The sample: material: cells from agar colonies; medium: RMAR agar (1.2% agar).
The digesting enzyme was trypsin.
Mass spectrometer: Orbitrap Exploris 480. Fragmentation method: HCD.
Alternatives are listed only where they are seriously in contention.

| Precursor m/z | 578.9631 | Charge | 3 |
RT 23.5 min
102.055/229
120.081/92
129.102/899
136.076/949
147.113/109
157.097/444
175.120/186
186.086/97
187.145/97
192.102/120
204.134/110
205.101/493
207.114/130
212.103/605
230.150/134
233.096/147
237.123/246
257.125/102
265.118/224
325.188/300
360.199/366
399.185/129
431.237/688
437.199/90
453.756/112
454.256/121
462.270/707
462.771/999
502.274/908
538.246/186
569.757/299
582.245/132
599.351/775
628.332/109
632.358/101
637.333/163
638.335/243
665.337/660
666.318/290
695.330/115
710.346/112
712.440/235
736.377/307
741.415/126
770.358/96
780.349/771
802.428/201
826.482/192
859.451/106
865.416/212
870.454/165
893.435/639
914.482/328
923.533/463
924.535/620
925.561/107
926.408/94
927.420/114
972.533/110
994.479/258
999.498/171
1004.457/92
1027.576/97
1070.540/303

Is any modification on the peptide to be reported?
No, none to report.

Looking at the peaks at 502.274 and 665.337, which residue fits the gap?
The residue mass of tyrosine (Y) is 163.063, which matches the gap of 163.063.

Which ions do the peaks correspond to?
175.12 [y1] | 360.20 [y3] | 431.24 [y4] | 502.27 [y5] | 665.34 [y6] | 736.38 [y7] | 865.42 [y8] | 230.15 [b2] | 628.33 [b6] | 741.42 [b7] | 870.45 [b8] | 999.50 [b9] | 1070.54 [b10] | 257.13 [internal AGQ] | 399.19 [internal PVSD] | 102.06 [imm(E)] | 136.08 [imm(Y)]

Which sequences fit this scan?
TKPVSDLEEAYAAGQR - 99%

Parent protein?
Pyridoxal phosphate homeostasis protein (Celly_3279, F0RF79, Cellulophaga lytica), residues 26 to 41.

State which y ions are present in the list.
y1, y3, y4, y5, y6, y7 and y8.